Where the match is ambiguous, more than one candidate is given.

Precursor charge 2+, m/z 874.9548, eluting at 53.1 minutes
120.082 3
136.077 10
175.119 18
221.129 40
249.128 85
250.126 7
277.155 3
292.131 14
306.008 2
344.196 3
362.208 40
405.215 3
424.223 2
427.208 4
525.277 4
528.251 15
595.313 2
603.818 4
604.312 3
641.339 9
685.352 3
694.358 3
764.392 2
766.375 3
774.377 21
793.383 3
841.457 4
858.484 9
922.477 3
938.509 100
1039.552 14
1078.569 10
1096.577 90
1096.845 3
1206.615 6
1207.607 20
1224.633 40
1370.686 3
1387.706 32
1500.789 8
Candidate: TFLYQGTPSLLTHDR
How sure: 99%
Next best: nothing close
Chemical formula: C79H121N21O24
Calculated mass: 1747.8893 Da
Error: +3.3 ppm
Explained intensity: 92%
Cleavages seen: 11 of 14
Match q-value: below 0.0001
Species: Brucella abortus
Neutral mass: 1747.895 Da
Order not fixed by the main ion series: T1-F2, S9-L10, H13-D14
Ions assigned:
y8: 938.51
y10: 1096.58
b2: 249.13
a2: 221.13
y11: 1224.63
b3: 362.21
y12: 1387.71
y11-NH3: 1207.61
y1: 175.12
y4: 528.25
y9: 1039.55
int YQ: 292.13
y10-H2O: 1078.57
immonium Y: 136.08
y5: 641.34
y13: 1500.79
y11-H2O: 1206.62
b4: 525.28
y3: 427.21
y11-H2O²⁺: 603.82
y7: 841.46
int LY: 277.16
b7-H2O: 793.38
y12²⁺: 694.36
y12-H2O²⁺: 685.35
int LYQ: 405.22
y12-NH3: 1370.69
y11-NH3²⁺: 604.31
immonium F: 120.08
b3-H2O: 344.20
int FLY: 424.22

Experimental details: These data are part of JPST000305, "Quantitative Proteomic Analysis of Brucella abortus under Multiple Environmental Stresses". Taxonomy: Brucella abortus. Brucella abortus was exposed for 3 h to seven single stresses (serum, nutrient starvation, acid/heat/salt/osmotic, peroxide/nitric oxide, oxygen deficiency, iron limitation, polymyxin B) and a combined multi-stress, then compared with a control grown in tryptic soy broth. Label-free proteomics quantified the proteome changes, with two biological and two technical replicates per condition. Recorded for this sample: strain: 104-M; material: cells. Peptides were generated by digestion with trypsin. Instrument used: Q Exactive.